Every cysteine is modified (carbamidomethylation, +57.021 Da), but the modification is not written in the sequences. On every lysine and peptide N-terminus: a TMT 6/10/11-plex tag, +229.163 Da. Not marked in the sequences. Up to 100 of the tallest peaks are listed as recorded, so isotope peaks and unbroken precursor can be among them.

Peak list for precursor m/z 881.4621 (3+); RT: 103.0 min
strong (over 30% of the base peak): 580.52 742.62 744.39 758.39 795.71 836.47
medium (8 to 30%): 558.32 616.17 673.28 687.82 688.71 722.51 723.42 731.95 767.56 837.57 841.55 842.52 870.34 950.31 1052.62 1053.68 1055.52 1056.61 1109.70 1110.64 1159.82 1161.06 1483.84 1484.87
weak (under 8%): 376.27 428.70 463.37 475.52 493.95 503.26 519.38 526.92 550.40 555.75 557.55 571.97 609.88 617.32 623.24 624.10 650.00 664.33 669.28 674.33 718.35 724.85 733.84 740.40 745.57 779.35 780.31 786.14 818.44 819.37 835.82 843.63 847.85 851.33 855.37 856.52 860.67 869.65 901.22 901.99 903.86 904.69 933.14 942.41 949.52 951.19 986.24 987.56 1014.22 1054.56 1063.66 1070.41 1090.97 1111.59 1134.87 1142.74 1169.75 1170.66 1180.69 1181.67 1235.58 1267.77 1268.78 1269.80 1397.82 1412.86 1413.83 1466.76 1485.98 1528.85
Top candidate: DQEAAPTINENAPLLGDNSSK
How sure: 0.99
Mods: only the fixed ones
Elemental formula: C106[13C]8H186N28[15N]2O41
Calculated mass: 2641.3601 Da
Error: +1.7 ppm
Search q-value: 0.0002
Protein match: Battenin (PAPYR_4760, A0ABQ8ULC4)
Position in protein: 3-23
Organism: Paratrimastix pyriformis
Measured neutral mass: 2641.364 Da
Residues whose order the peaks leave open: D1-A5, E10-N11, P13-L14, D17-N18
Peak assignments: 376.27 (y1+) | 463.37 (y2+) | 550.40 (y3+) | 779.35 (y5+) | 836.47 (y6+) | 949.52 (y7+) | 1159.82 (y9+) | 580.52 (y9++) | 616.17 (y10++) | 950.31 (y16++) | 744.39 (b5+) | 841.55 (b6+) | 942.41 (b7+) | 1055.52 (b8+) | 1169.75 (b9+) | 1412.86 (b11+) | 1483.84 (b12+) | 742.62 (b12++) | 818.44 (y6-H2O+) | 673.28 (b4+ or y11++) | 745.57 (b5+ isotope) | 780.31 (y5+ isotope) | 837.57 (y6+ isotope) | 1056.61 (b8+ isotope) | 1170.66 (b9+ isotope) | 1413.83 (b11+ isotope)

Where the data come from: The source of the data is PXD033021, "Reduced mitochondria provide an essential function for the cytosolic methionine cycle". Source species: Paratrimastix pyriformis. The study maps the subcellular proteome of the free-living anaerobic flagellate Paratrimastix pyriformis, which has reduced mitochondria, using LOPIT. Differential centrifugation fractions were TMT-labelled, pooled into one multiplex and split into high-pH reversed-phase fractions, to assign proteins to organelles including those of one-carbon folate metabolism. Recorded for this sample: material: cells; tmt channels: differential centrifugation subcellular fractions (LOPIT). Digested with trypsin. Peptides were fragmented with CID and the spectra were recorded on Orbitrap Fusion. Fragment m/z values are accurate only to about 0.5.